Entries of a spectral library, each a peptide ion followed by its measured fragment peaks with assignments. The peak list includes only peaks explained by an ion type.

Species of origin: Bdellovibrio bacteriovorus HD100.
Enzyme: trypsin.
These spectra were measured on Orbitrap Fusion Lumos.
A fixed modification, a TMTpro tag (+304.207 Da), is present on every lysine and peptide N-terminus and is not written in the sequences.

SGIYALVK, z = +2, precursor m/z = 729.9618
305.213|0.229 "cleaved tag"
364.251|0.060 "a1"
392.246|0.278 "b1"
449.267|0.326 "b2"
451.319|0.949 "y1"
534.356|0.342 "a3"
550.387|0.596 "y2"
562.351|0.610 "b3"
663.471|0.388 "y3"
697.423|0.115 "a4"
720.956|0.083 "prec-H2O++"
725.414|0.649 "b4"
734.507|0.358 "y4"
768.456|0.069 "a5"
796.451|1.000 "b5"
881.538|0.114 "a6"
897.571|0.436 "y5"
909.534|0.965 "b6"
980.601|0.039 "a7"
1008.602|0.607 "b7"
1010.658|0.071 "y6"
1067.672|0.142 "y7"
Confidence: 99%

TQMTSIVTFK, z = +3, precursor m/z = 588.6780
305.214|0.208 "cleaved tag"
406.262|0.157 "b1"
451.319|0.997 "y1"
534.319|1.000 "b2"
598.389|0.630 "y2"
665.361|0.371 "b3"
699.434|0.698 "y3"
766.408|0.227 "b4"
798.504|0.276 "y4"
835.430|0.728 "b5-H2O"
853.442|0.649 "b5"
948.511|0.084 "b6-H2O"
966.528|0.222 "b6"
Confidence: 99%